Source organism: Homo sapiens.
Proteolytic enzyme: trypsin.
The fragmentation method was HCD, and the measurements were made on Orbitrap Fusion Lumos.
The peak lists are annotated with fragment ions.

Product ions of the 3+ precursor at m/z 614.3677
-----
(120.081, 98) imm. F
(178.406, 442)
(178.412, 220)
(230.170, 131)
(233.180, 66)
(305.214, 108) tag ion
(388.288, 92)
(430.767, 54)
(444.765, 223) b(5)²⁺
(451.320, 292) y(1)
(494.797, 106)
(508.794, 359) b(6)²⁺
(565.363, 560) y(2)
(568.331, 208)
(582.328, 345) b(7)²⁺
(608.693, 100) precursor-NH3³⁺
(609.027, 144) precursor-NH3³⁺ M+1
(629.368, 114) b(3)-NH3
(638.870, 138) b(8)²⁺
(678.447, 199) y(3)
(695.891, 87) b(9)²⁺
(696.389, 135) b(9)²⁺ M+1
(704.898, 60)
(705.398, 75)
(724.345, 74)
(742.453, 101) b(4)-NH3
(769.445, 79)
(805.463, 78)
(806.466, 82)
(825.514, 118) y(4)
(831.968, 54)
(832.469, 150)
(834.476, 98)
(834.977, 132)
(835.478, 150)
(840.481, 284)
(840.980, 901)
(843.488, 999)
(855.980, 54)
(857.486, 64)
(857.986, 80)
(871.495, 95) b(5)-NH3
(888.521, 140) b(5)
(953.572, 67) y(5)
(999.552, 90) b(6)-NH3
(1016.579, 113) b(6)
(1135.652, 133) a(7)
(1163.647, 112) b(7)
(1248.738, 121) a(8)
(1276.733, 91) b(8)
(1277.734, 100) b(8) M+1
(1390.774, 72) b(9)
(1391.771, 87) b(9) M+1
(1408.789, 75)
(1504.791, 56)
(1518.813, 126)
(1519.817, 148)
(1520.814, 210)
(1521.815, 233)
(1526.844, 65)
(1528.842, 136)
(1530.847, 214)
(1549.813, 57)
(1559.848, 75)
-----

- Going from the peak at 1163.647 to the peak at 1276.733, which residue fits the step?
  A residue mass of 113.084, that of leucine or isoleucine (L/I), matches the observed gap of 113.086.

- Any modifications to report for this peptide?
  Yes. To be listed: a TMTpro tag on the N-terminus and a TMTpro tag on K10.

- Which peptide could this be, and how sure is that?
  * (+304.21)-RQGLEQFINK(+304.21): confident

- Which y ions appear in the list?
  y1, y2, y3, y4 and y5.

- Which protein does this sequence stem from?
  Sorting nexin-12 (SNX12, Q9UMY4), residues 120 to 129.

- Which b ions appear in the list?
  b5, b6, b7, b8 and b9.

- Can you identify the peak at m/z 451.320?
  m/z 451.320: y(1), the last residue (K), charge 1+.